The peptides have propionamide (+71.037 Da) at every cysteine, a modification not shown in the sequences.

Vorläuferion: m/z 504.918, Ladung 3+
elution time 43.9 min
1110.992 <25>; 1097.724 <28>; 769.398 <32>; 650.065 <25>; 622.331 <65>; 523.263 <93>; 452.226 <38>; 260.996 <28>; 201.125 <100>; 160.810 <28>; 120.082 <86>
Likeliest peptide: DIDDLTAFVANYR
How sure: 0.90
PTMs: none | Monoisotopic mass: 1511.7256 Da | Explained intensity: 75% | Backbone bonds with an ion: 4 of 12 | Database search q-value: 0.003 | Protein match: Aspartate--tRNA(Asp/Asn) ligase (aspS, A0A1M6IE55) | Measured neutral mass: 1511.732 Da
Peak annotations: Imm-F at 120.082, a2 at 201.125, y3 at 452.226, y4 at 523.263, y5 at 622.331, y6 at 769.398

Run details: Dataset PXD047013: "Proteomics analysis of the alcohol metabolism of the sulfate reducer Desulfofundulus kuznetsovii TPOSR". Derived from Desulfofundulus sp. TPOSR. Sample details: strain: TPOSR (DSM 110707); genome: GCF_011393055.1; material: cells; treatment: lactate (20 mM) as electron donor; time: mid-exponential phase. Cleavage enzyme: trypsin. Fragmentation: HCD; instrument: Orbitrap Exploris 480.